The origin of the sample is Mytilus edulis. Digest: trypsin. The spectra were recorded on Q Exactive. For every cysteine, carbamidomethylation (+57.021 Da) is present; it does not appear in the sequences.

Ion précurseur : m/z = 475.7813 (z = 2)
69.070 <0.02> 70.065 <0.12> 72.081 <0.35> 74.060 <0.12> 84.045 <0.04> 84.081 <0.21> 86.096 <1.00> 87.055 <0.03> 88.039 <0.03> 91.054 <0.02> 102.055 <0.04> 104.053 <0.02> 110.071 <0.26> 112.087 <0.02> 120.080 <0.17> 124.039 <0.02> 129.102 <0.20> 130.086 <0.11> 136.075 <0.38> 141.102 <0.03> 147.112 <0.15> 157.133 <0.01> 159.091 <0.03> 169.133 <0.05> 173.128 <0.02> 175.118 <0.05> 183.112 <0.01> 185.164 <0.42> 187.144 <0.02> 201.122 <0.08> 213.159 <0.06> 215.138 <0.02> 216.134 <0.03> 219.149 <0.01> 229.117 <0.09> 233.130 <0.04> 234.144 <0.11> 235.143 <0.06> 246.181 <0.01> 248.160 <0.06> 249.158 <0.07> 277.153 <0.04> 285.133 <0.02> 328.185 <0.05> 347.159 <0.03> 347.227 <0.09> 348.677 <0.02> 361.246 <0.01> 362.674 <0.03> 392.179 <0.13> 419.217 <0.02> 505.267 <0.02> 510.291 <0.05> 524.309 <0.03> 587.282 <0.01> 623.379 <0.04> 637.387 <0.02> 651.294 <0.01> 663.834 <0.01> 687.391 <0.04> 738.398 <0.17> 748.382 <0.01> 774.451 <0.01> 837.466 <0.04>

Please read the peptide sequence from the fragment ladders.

The precursor is at m/z 475.7813, its charge is 2+, and its neutral mass is 949.548 Da.

y series, C-terminal end first, starting from the mass of water plus a proton (19.018):
y1 147.112: +128.094 = K
y2 234.144: +87.032 = S
y3 347.227: +113.083 = L/I
y4 510.291: +163.064 = Y
y5 623.379: +113.088 = L/I
y6 738.398: +115.019 = D
y7 837.466: +99.068 = V
The gap from the last y ion to the whole peptide (MH+) is 113.09, which corresponds to L/I

Start at 1.007 (a proton) and follow the b series from the N-terminus:
b2 213.159: +212.152 = a gap that may be L/I + V (this step gives no order)
b3 328.185: +115.026 = D

This spectrum was matched to LVDLYLSK, which has a computed mass of 949.548 Da. These steps cannot tell L from I.

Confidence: secure, 99%
Ion assignments: y1 = 147.112, y2 = 234.144, y3 = 347.227, y4 = 510.291, y5 = 623.379, y6 = 738.398, y7 = 837.466, b2 = 213.159, b3 = 328.185, y1-H2O = 129.102, y1-NH3 = 130.086, y2-H2O = 216.134, a2 = 185.164, internal LS-CO = 173.128, internal LS-H2O = 183.112, internal LS = 201.122, internal DL = 229.117, internal LY-CO = 249.158, internal LY = 277.153, internal DLY = 392.179, internal DLYL = 505.267, imm(V) = 72.081, imm(K-NH3) = 84.081, imm(L/I) = 86.096, imm(D) = 88.039, imm(Y) = 136.075